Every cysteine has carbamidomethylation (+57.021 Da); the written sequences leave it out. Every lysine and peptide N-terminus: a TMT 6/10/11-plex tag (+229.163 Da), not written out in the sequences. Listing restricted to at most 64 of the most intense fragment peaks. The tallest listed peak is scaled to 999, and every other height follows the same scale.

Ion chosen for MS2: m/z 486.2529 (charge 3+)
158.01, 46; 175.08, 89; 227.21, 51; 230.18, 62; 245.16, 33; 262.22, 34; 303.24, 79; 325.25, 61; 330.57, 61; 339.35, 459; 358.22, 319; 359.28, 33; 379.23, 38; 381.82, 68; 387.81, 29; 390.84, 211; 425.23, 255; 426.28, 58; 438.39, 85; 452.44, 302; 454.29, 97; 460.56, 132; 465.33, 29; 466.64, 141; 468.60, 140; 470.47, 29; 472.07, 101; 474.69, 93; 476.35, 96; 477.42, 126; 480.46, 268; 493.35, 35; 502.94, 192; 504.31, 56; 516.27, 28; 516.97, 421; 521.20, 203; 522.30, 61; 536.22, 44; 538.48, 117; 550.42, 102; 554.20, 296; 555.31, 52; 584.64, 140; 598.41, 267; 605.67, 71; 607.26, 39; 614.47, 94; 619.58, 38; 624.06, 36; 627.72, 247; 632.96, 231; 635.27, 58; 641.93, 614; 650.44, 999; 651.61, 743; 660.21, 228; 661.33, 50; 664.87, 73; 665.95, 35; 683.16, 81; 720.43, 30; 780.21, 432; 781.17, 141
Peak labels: y1 +R 175.08, y2 +S 262.22, y3 +Y 425.23, y4 +E 554.20, y5 +E 683.16, y6 +P 780.21, y6^2 390.84, y7^2 +R 468.60, y8^2 +Y 550.42, b1 +Q 358.22, b2 +Y 521.20, b3^2 +R 339.35, b4^2 +P 387.81, b5^2 +E 452.44, b6^2 +E 516.97, b7^2 +Y 598.41, b8^2 +S 641.93, y1-NH3 158.01, y4-H2O 536.22, b2-NH3 504.31, b8-H2O^2 632.96, a2 493.35, p-H2O^3 480.46, b1+i 359.28, y3+i 426.28, b2+i 522.30, y4+i 555.31, y6+i 781.17
Hits:
1. QYRPEEYSR 99%
Formula: C61[13C]4H98N17[15N]O20
Theoretical neutral mass: 1455.7309 Da
Mass error: +4.1 ppm
Matched intensity: 53%

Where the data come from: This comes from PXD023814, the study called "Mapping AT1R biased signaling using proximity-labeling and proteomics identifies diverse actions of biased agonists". The sample is from Homo sapiens. Sample details: material: cells (streptavidin-enriched proximity-labeled proteins); genotype: doxycycline-inducible AT1R-APEX overexpression; extract: biotin-streptavidin enrichment; method: TMT multiplexed labeling, Orbitrap. The digest was prepared with trypsin. The spectra were recorded with CID fragmentation. Fragment m/z values are accurate only to about 0.5.